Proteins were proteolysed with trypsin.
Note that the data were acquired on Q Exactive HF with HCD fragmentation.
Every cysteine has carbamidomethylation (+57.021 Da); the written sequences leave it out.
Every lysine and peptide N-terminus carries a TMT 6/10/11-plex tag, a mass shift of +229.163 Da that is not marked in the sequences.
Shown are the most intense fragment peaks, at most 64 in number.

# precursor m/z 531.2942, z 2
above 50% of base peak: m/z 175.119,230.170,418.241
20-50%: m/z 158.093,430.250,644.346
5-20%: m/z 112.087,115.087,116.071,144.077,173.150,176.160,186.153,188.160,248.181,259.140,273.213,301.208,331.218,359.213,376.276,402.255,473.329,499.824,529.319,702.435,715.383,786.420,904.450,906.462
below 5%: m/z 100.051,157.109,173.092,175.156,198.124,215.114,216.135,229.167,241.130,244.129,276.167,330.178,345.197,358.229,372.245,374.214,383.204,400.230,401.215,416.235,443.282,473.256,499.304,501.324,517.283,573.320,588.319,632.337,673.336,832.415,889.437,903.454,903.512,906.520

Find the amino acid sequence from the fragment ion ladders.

From precursor m/z 531.2942 and charge 2+, the neutral mass comes to 1060.574 Da.

y series | from C-terminus | start H2O + H+ (19.018):
y1 175.119: +156.101 = R
y2 276.167: +101.048 = T
y4 418.241: +142.074 = a gap consistent with A + A
y6 632.337: +214.096 = a gap, perhaps D + V
Delta mass, final y ion to intact peptide (MH+): 429.24 = a gap, perhaps A + E, after taking off the terminal +229.16

b series (read from the N-terminus; start 1.007, a proton):
b1 301.208: +300.201 = A with the terminal +229.16
b2 430.250: +129.042 = E
b3 529.319: +99.069 = V
b4 644.346: +115.027 = D
b5 715.383: +71.037 = A
b6 786.420: +71.037 = A
End of the b ladder to MH+ - H2O: 257.15 = a gap, perhaps R + T

The sequence assigned to this spectrum is AEVDAATR, and its computed mass is 1060.572 Da.

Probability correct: 99%
Explained peaks:
112.09: imm R-NH3
157.11: y1-H2O+
158.09: y1-NH3+
173.09: int AT
175.12: y1+
230.17: whole tag
244.13: int AAT
259.14: y2-NH3+
273.21: a1+
276.17: y2+
301.21: b1+
330.18: y3-NH3+
400.23: y4-H2O+
401.22: y4-NH3+
402.26: a2+
418.24: y4+
430.25: b2+
501.32: a3+
529.32: b3+
632.34: y6+
644.35: b4+
715.38: b5+
786.42: b6+